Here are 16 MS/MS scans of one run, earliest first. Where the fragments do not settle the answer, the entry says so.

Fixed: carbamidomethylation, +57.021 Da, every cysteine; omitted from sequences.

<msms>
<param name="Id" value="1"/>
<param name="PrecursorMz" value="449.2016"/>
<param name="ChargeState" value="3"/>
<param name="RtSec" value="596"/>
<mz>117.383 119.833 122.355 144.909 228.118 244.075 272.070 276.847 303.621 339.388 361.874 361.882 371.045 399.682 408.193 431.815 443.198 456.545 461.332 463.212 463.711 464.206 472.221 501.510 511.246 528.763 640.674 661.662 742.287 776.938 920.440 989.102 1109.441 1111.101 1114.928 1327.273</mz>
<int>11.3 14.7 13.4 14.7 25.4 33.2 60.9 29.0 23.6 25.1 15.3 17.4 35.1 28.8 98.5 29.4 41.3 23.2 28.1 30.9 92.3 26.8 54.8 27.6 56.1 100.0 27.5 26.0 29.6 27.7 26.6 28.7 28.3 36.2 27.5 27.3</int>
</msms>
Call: ECLQNSHNTSR (probable, 90%)
Precursor error: -0.8 ppm; Intensity explained: 41%; Bonds covered: 3 of 10; Neutral mass: 1344.583 Da
Matched peaks:
272.070: b2-18
399.682: y7-17^2
408.193: y7^2
443.198: precursor-18^3
463.212: y8-18^2
463.711: y8-17^2
472.221: y8^2
528.763: y9^2

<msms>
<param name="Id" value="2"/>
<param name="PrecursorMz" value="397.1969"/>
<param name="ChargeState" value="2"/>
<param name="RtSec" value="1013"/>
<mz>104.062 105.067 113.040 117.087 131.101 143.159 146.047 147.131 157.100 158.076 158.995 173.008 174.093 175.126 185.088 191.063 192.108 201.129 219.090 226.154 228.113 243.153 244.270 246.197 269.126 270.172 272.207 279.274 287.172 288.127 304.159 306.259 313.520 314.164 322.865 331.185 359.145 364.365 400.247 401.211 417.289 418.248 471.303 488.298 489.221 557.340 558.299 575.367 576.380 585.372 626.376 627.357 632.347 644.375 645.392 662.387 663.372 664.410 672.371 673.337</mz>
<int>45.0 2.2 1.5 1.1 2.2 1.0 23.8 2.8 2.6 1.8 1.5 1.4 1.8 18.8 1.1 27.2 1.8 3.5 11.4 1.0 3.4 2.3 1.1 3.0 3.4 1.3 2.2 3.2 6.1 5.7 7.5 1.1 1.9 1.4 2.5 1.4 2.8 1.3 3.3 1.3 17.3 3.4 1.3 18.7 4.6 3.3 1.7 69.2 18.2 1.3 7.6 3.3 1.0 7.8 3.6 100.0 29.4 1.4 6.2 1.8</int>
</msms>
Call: MSSAIER (uncertain, 60%)
Neutral mass: 792.379 Da
Matched peaks:
304.159: y2
359.145: b4-18
558.299: y5-17

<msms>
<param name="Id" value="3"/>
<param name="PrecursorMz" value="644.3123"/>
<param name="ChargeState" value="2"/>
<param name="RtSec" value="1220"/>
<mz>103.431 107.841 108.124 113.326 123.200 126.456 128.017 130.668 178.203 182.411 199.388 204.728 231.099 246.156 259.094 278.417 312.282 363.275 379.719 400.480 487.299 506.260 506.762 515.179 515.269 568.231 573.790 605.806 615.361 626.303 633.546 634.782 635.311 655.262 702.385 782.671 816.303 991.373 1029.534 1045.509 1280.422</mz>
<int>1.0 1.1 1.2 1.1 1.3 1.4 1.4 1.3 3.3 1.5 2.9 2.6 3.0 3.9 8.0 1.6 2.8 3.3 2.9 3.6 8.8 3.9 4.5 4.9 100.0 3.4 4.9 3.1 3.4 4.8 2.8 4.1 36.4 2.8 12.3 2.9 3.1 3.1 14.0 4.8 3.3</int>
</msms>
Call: EEPTESQGLAAR (probable, 90%)
Precursor error: -0.2 ppm; Intensity explained: 73%; Bonds covered: 5 of 11; Neutral mass: 1286.610 Da
Matched peaks:
231.099: a2
246.156: y2
259.094: b2
487.299: y5
506.260: y10-18^2
506.762: y10-17^2
515.269: y10^2
568.231: b5-18
615.361: y6
635.311: precursor-18^2
655.262: b6-18
702.385: y7
1029.534: y10

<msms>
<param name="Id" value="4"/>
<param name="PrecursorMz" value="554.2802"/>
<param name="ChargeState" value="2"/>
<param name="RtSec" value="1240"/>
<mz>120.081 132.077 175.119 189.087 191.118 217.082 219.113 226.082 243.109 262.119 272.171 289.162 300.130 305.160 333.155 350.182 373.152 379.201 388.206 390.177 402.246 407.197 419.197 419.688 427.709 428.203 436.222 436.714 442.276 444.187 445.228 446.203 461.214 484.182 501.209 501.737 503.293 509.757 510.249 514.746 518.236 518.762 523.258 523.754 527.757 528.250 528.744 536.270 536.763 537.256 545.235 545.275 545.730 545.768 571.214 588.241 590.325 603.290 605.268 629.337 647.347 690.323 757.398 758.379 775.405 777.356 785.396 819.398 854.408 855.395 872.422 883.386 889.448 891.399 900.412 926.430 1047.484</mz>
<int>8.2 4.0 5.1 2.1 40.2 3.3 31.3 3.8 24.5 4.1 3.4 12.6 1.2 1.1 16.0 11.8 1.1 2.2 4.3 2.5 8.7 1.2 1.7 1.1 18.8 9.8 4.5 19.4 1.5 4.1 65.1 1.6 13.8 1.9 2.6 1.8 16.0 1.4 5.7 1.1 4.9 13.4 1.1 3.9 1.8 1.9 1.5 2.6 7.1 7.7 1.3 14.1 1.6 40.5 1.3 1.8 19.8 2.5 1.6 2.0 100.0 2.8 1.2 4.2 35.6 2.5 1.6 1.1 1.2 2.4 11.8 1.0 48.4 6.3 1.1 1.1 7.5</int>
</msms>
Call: AFNQGSTLNR (secure, 99%)
Precursor error: -0.9 ppm; Intensity explained: 82%; Bonds covered: 9 of 9; Neutral mass: 1106.546 Da
Matched peaks:
120.081: imm(F)
175.119: y1
189.087: internal ST
191.118: a2
219.113: b2
243.109: internal NQ
262.119: internal FN
289.162: y2
300.130: internal NQG
305.160: a3
333.155: b3
379.201: y7-18^2
388.206: y7^2
390.177: internal FNQ
402.246: y3
436.222: y8-18^2
436.714: y8-17^2
444.187: b4-17
445.228: y8^2
461.214: b4
501.209: b5-17
503.293: y4
509.757: y9-18^2
510.249: y9-17^2
518.236: b5
518.762: y9^2
545.275: precursor-18^2
545.768: precursor-17^2
588.241: b6-17
590.325: y5
605.268: b6
629.337: y6-18
647.347: y6
757.398: y7-18
758.379: y7-17
775.405: y7
819.398: b8
872.422: y8-17
889.448: y8

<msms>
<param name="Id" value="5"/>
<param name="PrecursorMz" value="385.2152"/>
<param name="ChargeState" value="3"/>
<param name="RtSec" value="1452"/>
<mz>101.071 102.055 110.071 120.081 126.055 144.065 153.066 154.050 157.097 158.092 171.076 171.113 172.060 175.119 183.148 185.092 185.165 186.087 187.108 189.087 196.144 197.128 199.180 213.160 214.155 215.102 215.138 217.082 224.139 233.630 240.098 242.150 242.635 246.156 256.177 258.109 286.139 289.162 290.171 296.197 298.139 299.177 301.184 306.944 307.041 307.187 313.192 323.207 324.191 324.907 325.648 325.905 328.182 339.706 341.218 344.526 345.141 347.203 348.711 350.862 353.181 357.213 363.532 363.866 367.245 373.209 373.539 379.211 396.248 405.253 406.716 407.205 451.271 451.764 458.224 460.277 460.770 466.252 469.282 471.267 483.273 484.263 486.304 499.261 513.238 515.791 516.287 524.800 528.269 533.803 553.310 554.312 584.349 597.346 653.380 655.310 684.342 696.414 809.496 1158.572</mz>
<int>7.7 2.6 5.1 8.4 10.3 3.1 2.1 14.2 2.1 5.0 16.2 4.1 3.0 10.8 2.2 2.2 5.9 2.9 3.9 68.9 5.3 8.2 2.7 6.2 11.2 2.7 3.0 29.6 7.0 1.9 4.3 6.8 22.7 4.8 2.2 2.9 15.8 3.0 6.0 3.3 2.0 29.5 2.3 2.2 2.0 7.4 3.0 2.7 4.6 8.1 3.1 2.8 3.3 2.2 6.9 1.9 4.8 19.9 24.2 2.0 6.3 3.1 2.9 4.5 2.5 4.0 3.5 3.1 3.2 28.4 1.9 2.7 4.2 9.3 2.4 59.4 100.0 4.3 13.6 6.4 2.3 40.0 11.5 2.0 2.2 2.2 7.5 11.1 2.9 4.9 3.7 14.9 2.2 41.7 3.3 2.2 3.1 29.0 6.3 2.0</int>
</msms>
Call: SEQLVLHTAR (secure, 99%)
Precursor error: -1.2 ppm; Intensity explained: 69%; Bonds covered: 9 of 9; Neutral mass: 1152.624 Da
Matched peaks:
101.071: imm(Q)
102.055: imm(E)
110.071: imm(H)
158.092: y1-17
175.119: y1
185.165: internal LV-28
189.087: a2
213.160: internal LV
214.155: internal QL-28
217.082: b2
233.630: y4-18^2
240.098: internal EQ-18
242.150: internal QL
242.635: y4^2
246.156: y2
258.109: internal EQ
290.171: y5-18^2
299.177: y5^2
313.192: y8^3
339.706: y6-18^2
341.218: internal QLV
345.141: b3
347.203: y3
348.711: y6^2
379.211: precursor-18^3
396.248: y7-18^2
405.253: y7^2
458.224: b4
460.277: y8-18^2
460.770: y8-17^2
466.252: y4-18
469.282: y8^2
484.263: y4
524.800: y9-18^2
533.803: y9^2
597.346: y5
696.414: y6
809.496: y7

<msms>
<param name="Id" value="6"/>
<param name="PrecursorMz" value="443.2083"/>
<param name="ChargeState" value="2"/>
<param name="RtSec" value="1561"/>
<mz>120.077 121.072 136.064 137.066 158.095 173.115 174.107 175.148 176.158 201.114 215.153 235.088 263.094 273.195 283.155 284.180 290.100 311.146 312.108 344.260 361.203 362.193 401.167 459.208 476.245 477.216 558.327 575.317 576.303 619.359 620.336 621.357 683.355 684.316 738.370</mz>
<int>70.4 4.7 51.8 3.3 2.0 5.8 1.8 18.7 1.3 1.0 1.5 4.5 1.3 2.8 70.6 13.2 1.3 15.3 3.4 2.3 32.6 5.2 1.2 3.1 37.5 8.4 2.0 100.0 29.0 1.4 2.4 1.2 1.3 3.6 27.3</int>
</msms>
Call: FYVDADR (uncertain, 60%)
Neutral mass: 884.402 Da
Matched peaks:
158.095: y1-17

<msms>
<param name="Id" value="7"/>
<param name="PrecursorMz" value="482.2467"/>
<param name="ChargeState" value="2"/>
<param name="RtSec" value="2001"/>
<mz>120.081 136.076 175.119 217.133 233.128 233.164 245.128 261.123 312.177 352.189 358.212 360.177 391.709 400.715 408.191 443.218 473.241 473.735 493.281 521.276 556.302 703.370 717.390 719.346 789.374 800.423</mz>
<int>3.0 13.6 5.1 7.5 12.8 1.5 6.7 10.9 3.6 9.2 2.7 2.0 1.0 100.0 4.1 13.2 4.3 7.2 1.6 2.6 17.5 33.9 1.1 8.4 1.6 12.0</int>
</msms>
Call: YPFLMHR (secure, 99%)
Precursor error: -0.8 ppm; Intensity explained: 95%; Bonds covered: 6 of 6; Neutral mass: 962.479 Da
Matched peaks:
120.081: imm(F)
136.076: imm(Y)
175.119: y1
217.133: internal PF-28
233.128: a2
245.128: internal PF
261.123: b2
312.177: y2
352.189: y5^2
358.212: internal PFL
400.715: y6^2
408.191: b3
443.218: y3
473.241: precursor-18^2
473.735: precursor-17^2
493.281: a4
521.276: b4
556.302: y4
703.370: y5
789.374: b6
800.423: y6

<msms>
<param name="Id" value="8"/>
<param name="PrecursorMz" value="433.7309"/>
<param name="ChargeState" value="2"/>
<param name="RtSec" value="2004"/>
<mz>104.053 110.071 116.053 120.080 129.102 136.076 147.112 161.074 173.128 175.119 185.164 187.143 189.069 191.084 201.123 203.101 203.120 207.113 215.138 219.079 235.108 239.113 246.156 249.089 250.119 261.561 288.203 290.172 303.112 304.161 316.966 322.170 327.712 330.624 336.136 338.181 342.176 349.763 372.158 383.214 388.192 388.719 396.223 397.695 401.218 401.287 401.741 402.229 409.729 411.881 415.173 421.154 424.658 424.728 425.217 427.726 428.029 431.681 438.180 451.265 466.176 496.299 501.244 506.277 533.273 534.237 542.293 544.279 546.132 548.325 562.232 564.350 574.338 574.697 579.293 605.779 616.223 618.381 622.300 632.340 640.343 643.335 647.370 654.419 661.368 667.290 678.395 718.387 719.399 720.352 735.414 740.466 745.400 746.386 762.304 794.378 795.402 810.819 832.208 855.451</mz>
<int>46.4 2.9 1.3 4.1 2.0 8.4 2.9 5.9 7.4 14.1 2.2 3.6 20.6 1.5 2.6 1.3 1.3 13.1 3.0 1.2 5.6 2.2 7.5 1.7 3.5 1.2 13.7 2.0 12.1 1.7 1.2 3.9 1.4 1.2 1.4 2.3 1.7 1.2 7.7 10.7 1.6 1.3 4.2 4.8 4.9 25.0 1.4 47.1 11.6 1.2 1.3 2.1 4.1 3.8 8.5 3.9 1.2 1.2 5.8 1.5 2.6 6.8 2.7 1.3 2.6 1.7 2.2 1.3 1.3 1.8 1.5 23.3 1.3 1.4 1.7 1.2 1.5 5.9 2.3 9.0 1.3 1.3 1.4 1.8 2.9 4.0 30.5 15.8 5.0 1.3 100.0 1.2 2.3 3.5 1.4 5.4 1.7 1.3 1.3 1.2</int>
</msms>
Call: MGNYLLR (secure, 99%)
Precursor error: -0.9 ppm; Intensity explained: 55%; Bonds covered: 6 of 6; Neutral mass: 865.447 Da
Matched peaks:
104.053: imm(M)
136.076: imm(Y)
161.074: a2
175.119: y1
189.069: b2
288.203: y2
303.112: b3
401.287: y3
424.728: precursor-18^2
425.217: precursor-17^2
438.180: a4
466.176: b4
562.232: b5-17
564.350: y4
661.368: y5-17
678.395: y5
718.387: y6-17
735.414: y6

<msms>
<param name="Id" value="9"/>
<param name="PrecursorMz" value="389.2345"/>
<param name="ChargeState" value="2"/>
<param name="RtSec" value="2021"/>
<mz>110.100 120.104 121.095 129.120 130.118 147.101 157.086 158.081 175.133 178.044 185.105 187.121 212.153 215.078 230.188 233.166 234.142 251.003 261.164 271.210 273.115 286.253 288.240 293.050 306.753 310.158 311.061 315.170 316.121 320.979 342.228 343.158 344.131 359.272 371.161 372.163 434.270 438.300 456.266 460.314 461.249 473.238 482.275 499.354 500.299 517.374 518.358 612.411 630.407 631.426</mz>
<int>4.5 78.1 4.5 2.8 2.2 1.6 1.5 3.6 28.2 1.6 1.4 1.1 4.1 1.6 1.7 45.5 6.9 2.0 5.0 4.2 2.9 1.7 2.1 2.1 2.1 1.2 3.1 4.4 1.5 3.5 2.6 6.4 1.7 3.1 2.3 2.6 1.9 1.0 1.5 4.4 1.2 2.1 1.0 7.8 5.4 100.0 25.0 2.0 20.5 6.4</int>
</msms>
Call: FLGTALR (uncertain, 55%)
Neutral mass: 776.454 Da
Matched peaks:
233.166: a2
261.164: b2

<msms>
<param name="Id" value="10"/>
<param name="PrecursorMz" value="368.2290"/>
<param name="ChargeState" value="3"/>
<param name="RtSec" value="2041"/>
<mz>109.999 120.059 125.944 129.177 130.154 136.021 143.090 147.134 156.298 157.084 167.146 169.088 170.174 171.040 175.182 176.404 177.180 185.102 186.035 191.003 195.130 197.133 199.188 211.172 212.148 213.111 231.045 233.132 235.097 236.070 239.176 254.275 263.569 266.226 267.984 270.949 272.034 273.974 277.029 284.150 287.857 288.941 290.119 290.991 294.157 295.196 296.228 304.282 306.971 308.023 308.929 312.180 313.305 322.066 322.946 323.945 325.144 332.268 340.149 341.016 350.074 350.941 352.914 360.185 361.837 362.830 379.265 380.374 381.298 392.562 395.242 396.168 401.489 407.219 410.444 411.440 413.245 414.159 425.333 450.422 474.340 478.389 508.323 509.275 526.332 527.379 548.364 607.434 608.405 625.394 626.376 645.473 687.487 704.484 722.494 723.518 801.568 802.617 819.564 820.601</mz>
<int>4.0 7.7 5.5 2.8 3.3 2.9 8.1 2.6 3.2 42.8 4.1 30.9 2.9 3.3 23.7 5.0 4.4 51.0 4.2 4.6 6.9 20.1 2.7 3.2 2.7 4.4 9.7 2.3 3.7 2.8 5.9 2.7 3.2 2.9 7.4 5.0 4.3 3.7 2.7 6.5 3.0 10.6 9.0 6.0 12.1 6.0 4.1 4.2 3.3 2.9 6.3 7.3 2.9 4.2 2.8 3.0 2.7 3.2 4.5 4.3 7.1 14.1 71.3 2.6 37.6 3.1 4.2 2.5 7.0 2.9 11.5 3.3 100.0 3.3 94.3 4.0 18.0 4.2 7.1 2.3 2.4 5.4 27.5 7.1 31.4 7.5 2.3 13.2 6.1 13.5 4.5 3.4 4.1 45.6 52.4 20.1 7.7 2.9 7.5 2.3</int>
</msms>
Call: LAVPPVLTHR (uncertain, 60%)
Neutral mass: 1101.665 Da
Matched peaks:
312.180: y2
509.275: y4-17

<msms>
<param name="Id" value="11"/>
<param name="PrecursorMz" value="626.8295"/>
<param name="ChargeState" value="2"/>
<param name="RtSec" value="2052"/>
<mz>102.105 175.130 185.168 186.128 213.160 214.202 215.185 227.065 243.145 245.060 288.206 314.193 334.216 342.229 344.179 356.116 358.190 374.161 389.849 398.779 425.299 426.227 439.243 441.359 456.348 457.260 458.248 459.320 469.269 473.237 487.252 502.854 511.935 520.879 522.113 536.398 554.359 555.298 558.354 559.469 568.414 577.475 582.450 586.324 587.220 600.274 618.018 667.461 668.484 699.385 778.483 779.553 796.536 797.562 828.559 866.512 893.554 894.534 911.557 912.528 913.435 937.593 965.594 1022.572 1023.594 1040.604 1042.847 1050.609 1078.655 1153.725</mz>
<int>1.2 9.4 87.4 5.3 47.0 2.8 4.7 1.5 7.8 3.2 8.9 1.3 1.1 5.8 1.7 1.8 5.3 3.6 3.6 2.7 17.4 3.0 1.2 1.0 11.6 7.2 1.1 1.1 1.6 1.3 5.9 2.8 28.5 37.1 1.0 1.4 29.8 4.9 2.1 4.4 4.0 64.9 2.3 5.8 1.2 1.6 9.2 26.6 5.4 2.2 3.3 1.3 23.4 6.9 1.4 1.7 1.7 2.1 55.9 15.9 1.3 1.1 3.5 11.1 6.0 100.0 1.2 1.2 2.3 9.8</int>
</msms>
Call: VLEDEIEHLR (uncertain, 60%)
Neutral mass: 1251.644 Da
Matched peaks:
185.168: a2
213.160: b2
288.206: y2

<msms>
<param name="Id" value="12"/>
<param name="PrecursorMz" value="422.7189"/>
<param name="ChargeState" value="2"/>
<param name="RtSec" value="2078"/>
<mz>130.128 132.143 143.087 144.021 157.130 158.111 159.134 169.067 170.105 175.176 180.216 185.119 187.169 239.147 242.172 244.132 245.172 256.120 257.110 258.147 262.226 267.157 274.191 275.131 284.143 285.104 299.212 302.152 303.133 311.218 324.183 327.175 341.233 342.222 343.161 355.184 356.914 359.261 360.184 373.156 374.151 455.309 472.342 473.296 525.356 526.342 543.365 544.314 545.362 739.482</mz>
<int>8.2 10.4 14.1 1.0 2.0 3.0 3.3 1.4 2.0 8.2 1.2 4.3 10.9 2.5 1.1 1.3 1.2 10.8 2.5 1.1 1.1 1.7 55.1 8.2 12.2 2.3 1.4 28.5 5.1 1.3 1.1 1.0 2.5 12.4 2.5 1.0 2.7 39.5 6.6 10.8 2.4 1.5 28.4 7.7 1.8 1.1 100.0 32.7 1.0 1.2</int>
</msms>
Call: DWALPSR (uncertain, 55%)
Neutral mass: 843.423 Da
Matched peaks:
373.156: b3

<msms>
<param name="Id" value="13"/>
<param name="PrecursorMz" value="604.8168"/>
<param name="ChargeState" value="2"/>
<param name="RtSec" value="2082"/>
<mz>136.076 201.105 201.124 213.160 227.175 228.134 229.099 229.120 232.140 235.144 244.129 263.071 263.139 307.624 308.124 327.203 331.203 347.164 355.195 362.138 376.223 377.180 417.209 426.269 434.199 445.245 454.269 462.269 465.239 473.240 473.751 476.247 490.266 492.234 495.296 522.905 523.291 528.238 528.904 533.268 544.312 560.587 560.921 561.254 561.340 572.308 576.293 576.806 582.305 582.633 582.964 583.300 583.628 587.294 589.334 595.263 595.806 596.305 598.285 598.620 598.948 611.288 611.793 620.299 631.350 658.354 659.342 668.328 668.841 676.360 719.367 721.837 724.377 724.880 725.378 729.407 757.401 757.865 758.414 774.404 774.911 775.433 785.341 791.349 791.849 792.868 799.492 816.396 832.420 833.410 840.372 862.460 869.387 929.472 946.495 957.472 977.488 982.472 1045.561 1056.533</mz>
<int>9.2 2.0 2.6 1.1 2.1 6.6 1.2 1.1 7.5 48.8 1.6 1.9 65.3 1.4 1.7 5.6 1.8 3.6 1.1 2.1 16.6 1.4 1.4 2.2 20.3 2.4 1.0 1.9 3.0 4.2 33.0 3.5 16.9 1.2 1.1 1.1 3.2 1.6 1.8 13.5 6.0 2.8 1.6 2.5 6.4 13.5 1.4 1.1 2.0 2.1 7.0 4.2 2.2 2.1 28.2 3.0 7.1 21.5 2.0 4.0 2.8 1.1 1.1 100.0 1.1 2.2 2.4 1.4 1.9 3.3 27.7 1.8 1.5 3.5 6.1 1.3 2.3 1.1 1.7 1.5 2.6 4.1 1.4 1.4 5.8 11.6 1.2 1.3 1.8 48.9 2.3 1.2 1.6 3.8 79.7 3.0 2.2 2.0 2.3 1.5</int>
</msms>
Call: YVLNVSVSDGR (secure, 99%)
Precursor error: -0.5 ppm; Intensity explained: 81%; Bonds covered: 9 of 10; Neutral mass: 1207.619 Da
Matched peaks:
136.076: imm(Y)
213.160: internal VL
228.134: internal LN
232.140: y2
235.144: a2
263.139: b2
327.203: internal VLN
347.164: y3
376.223: b3
417.209: y8^2
426.269: internal VLNV
434.199: y4
462.269: a4
465.239: y9-17^2
473.240: b4-17
473.751: y9^2
490.266: b4
533.268: y5
561.340: a5
572.308: b5-17
589.334: b5
595.806: precursor-18^2
596.305: precursor-17^2
620.299: y6
658.354: b6-18
659.342: b6-17
676.360: b6
719.367: y7
758.414: b7-17
775.433: b7
833.410: y8
862.460: b8
929.472: y9-17
946.495: y9
977.488: b9
1045.561: y10

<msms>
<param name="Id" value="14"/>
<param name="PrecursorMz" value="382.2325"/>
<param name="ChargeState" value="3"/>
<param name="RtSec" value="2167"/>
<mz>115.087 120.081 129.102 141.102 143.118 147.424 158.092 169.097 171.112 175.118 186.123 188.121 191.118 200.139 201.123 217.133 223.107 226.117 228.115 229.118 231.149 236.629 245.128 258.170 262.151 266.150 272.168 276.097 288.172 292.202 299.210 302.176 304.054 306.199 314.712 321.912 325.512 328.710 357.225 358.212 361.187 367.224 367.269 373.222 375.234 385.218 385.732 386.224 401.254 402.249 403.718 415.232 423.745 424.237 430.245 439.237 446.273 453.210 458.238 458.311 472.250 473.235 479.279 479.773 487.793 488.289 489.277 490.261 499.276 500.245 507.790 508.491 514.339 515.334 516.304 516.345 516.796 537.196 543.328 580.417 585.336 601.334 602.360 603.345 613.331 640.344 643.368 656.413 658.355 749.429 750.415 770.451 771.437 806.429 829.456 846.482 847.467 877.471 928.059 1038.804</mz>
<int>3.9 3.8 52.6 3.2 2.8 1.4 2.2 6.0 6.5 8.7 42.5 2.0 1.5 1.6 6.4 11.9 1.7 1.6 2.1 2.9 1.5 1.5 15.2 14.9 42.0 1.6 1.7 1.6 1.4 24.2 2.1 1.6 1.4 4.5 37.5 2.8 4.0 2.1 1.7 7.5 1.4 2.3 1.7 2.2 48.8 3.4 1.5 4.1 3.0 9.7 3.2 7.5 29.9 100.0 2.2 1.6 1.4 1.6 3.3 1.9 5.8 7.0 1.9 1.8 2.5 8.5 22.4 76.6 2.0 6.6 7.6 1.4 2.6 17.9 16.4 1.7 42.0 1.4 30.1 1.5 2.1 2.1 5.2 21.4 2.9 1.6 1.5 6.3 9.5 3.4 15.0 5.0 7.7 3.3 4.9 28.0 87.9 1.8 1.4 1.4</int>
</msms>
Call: LGKPFLNISR (secure, 99%)
Precursor error: -0.7 ppm; Intensity explained: 34%; Bonds covered: 9 of 9; Neutral mass: 1143.676 Da
Matched peaks:
120.081: imm(F)
141.102: b3-18^2
143.118: a2
158.092: y1-17
171.112: b2
175.118: y1
188.121: y3^2
236.629: y4-17^2
262.151: y2
272.168: b5^2
299.210: b3
328.710: b6^2
357.225: y3-18
358.212: y3-17
373.222: internal KPF
375.234: y3
385.732: b7^2
415.232: y7-17^2
423.745: y7^2
430.245: internal GKPF
472.250: y4-17
479.279: y8-17^2
487.793: y8^2
488.289: internal FLNI
489.277: y4
507.790: y9-17^2
515.334: a5
516.304: y9^2
543.328: b5
585.336: y5-17
602.360: y5
656.413: b6
749.429: y6
770.451: b7
829.456: y7-17
846.482: y7

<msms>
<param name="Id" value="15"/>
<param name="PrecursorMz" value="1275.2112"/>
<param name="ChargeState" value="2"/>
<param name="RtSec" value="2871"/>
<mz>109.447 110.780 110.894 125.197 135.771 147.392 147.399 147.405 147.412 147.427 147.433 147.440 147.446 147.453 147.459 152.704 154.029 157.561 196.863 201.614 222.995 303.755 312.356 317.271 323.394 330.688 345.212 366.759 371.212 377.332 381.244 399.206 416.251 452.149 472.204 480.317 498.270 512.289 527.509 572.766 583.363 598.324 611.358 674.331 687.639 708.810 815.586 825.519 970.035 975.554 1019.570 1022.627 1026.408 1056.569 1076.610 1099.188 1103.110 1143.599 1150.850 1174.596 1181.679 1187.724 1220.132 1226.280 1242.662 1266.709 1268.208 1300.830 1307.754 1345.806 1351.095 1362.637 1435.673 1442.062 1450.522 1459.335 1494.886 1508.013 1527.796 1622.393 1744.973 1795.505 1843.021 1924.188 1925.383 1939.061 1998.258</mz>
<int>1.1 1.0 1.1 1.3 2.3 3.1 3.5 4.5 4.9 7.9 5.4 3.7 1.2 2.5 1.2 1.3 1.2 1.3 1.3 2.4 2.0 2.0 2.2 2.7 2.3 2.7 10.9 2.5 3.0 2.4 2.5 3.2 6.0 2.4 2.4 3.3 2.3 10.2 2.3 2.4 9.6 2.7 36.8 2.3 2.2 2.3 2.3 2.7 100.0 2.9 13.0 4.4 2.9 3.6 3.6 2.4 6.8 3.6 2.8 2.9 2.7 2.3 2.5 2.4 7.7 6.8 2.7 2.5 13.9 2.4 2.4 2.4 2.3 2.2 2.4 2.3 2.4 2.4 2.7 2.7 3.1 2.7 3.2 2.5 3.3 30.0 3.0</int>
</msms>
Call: MGPIIVPPGGHSVPSTPPVVTIAPTK (probable, 90%)
Precursor error: -0.3 ppm; Intensity explained: 61%; Bonds covered: 10 of 25; Neutral mass: 2548.408 Da
Matched peaks:
345.212: y3
371.212: a4
399.206: b4
416.251: y4
512.289: b5
583.363: a6
611.358: b6
970.035: y20^2
1019.570: y21^2
1022.627: y10
1056.569: b11
1103.110: b23^2
1143.599: b12
1242.662: b13
1266.709: precursor-17^2
1307.754: y13
1527.796: b16
1744.973: y18
1939.061: y20

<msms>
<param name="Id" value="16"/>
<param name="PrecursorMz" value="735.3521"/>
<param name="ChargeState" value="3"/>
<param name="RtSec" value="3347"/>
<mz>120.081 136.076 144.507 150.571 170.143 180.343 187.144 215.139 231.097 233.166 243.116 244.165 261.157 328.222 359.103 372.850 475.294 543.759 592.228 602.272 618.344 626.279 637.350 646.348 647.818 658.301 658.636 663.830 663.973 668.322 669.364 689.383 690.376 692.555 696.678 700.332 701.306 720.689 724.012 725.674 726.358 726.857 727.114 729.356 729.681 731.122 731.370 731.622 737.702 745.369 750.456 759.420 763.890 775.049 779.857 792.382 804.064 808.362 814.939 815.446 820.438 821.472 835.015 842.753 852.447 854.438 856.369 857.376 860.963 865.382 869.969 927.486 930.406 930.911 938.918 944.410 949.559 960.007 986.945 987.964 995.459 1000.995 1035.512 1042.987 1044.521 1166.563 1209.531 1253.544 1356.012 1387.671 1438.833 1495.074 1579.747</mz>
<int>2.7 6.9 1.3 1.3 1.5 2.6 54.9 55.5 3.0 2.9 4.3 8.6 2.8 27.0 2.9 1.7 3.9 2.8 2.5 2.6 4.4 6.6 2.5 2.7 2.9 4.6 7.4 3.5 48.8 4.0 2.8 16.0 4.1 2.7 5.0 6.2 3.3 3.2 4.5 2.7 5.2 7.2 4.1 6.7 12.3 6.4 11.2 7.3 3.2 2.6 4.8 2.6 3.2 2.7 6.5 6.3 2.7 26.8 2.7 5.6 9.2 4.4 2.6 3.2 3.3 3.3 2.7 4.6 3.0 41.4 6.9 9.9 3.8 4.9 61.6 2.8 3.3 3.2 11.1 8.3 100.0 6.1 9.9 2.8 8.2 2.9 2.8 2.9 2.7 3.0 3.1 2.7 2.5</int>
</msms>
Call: TILFNGCMTQVFGEHFFR (probable, 90%)
Precursor error: +0.1 ppm; Intensity explained: 61%; Bonds covered: 7 of 17; Neutral mass: 2203.034 Da
Matched peaks:
120.081: imm(F)
187.144: a2
215.139: b2
328.222: b3
475.294: b4
626.279: y15^3
646.348: b6
663.973: y16^3
729.356: precursor-18^3
729.681: precursor-17^3
779.857: y12^2
792.382: y6
808.362: y13^2
856.369: y14-18^2
865.382: y14^2
930.406: y15-17^2
930.911: y15-17^2 M+1
938.918: y15^2
986.945: y16-17^2
995.459: y16^2
1042.987: y17-18^2
1166.563: y9

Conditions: Experimental condition: run type: standard. Spectra were acquired by HCD fragmentation. Origin: chemical peptide synthesis.